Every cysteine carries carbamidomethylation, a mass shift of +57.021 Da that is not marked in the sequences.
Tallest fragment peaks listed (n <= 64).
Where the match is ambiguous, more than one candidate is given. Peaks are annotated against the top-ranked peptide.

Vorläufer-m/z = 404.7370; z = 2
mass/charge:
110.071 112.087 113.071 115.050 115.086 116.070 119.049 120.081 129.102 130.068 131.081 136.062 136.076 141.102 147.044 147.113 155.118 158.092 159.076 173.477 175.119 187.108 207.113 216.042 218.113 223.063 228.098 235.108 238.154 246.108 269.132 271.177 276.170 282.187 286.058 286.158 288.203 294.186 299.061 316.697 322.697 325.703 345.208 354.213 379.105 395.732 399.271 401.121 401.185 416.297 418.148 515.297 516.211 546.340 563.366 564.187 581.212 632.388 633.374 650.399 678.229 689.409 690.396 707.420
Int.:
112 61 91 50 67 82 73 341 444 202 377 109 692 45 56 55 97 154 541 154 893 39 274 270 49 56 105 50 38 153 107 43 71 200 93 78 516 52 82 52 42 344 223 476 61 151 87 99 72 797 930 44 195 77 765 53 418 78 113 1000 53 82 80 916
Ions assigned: {"112.087": "Imm-R-NH3", "120.081": "Imm-F", "131.081": "a2", "158.092": "y1-NH3", "159.076": "b2", "175.119": "y1", "207.113": "int(SF-CO)", "218.113": "a3", "228.098": "b3-H2O", "235.108": "int(SF)", "246.108": "b3", "271.177": "y2-NH3", "276.170": "int(FK)", "282.187": "y4(2+)", "288.203": "y2", "316.697": "y5-H2O(2+)", "325.703": "y5(2+)", "345.208": "y6-H2O(2+)", "354.213": "y6(2+)", "395.732": "precursor-H2O(2+)", "399.271": "y3-NH3", "416.297": "y3", "546.340": "y4-NH3", "563.366": "y4", "632.388": "y5-H2O", "633.374": "y5-NH3", "650.399": "y5", "689.409": "y6-H2O", "690.396": "y6-NH3", "707.420": "y6"}
Candidate: TGSFKLR (99%)
Modified residues: none
Monoisotopic mass: 807.4603 Da
Taxon: Alicyclobacillus acidoterrestris
Measured neutral mass: 807.459 Da

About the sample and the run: The sample was obtained from Alicyclobacillus acidoterrestris. Sample conditions: material: cells; medium: AAM medium. Protease for the digest: trypsin. Run on Q Exactive HF, fragmented with HCD.